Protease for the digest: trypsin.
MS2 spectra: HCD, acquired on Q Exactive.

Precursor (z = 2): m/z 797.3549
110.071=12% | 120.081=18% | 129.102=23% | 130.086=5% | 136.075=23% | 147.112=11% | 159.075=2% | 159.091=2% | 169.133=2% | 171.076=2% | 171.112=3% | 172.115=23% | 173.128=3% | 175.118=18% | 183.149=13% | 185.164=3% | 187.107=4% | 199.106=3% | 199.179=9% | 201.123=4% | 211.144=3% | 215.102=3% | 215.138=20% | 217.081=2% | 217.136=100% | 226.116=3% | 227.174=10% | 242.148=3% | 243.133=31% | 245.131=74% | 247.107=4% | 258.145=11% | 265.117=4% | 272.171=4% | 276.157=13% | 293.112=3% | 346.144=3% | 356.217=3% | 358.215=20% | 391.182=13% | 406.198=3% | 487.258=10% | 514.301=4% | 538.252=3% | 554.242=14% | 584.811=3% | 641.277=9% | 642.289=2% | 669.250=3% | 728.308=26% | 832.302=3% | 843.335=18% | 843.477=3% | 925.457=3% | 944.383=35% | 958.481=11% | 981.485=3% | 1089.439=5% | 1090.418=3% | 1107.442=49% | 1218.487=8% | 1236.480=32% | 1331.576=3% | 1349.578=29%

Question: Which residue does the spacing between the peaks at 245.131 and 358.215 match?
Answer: The residue mass of leucine or isoleucine (L/I) is 113.084, which matches the gap of 113.084.

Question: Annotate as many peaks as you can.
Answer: y1 +K at 147.112, y2 +E at 276.157, y3 +D at 391.182, y4 +Y at 554.242, y5 +S at 641.277, y6 +S at 728.308, y7 +D at 843.335, y8 +T at 944.383, y9 +Y at 1107.442, y10 +E at 1236.480, y11 +L at 1349.578, b2 +ML at 245.131, b3 +L at 358.215, b4 +E at 487.258, y1-H2O at 129.102, y1-NH3 at 130.086, y2-H2O at 258.145, y9-H2O at 1089.439, y9-NH3 at 1090.418, y10-H2O at 1218.487, y11-H2O at 1331.576, a2 at 217.136, int(LL-CO) at 199.179, int(LE-CO) at 215.138, int(TD) at 217.081, int(LL) at 227.174, int(LE) at 243.133, int(YT-H2O) at 247.107, int(YT) at 265.117, int(EY) at 293.112, int(LLE) at 356.217, int(LEY) at 406.198, immonium Y at 136.075

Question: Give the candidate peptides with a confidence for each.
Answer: MLLEYTDSSYDEK
Conf.: confident, 99%

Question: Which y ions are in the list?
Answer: y1, y2, y3, y4, y5, y6, y7, y8, y9, y10 and y11.

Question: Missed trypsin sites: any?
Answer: Count: 0.

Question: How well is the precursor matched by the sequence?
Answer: With a calculated m/z of 797.3531, the error comes to +2.3 ppm.

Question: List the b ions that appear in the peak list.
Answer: b2, b3 and b4.